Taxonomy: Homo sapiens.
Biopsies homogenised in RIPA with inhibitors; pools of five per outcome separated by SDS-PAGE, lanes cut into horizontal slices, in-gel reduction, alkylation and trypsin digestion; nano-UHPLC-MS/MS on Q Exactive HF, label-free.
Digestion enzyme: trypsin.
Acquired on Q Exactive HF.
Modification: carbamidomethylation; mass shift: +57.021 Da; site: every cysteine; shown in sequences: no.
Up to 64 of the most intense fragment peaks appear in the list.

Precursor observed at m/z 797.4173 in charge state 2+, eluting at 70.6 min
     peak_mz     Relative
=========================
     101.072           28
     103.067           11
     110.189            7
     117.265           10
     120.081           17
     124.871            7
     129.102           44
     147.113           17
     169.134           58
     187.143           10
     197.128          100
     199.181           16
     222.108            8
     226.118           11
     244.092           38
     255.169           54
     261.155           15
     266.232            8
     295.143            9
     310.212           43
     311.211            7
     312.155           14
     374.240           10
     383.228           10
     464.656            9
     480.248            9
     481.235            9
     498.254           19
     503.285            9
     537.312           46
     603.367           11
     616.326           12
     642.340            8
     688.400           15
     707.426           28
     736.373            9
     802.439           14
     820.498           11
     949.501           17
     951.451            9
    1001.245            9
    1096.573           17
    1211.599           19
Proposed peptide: [+27.9949]-LLQDFFNGKELNK (leaning)
Explained peaks: Q immonium at 101.072, F immonium at 120.081, y1-H2O at 129.102, y1 at 147.113, b2 at 255.169, y2 at 261.155, y3 at 374.240, b3 at 383.228, b4-H2O at 480.248, b4-NH3 at 481.235, b4 at 498.254, y4 at 503.285, y6 at 688.400, y7 at 802.439, y8 at 949.501, y9 at 1096.573, y10 at 1211.599